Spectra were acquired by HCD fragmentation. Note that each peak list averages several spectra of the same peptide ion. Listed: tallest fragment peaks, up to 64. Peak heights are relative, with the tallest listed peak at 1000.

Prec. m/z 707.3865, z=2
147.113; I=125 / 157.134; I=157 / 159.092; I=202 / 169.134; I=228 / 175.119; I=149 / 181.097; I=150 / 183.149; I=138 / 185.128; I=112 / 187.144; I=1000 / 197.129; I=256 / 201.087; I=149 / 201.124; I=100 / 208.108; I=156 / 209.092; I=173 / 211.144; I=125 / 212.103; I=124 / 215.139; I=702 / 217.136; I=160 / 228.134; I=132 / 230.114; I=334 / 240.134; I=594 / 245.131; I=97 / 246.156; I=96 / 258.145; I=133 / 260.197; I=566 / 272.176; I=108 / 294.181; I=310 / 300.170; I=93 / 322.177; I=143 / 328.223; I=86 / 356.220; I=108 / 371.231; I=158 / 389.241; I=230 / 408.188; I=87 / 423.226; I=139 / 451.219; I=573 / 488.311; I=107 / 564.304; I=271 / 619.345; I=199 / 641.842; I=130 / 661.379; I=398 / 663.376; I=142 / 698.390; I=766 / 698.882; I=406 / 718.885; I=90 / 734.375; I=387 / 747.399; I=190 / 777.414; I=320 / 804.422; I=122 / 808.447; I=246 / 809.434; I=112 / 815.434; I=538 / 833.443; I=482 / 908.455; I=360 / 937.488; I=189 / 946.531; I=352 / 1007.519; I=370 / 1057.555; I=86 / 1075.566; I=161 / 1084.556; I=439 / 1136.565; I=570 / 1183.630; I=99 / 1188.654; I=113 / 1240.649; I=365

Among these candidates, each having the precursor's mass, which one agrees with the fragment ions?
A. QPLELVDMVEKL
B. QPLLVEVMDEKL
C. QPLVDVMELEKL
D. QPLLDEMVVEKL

The answer is A. Matching the b and y ions to the spectrum gives 10 for A, 6 for B, 5 for C and 6 for D.

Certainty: 99%
Matched peaks:
260.197,y2 +KL
389.241,y3 +E
488.311,y4 +V
619.345,y5 +M
734.375,y6 +D
833.443,y7 +V
946.531,y8 +L
1075.566,y9 +E
1188.654,y10 +L
641.842,b11^2
371.231,y3-H2O
815.434,y7-H2O
1057.555,y9-H2O
208.108,b2-H2O
209.092,b2-NH3
322.177,b3-NH3
451.219,b4-NH3
564.304,b5-NH3
663.376,b6-NH3
777.414,b7-H2O
908.455,b8-H2O
1007.519,b9-H2O
1136.565,b10-H2O
698.390,precursor-H2O^2
698.882,precursor-NH3^2
183.149,internal PL-CO
211.144,internal PL
240.134,internal EK-H2O
258.145,internal EK
356.220,internal LEL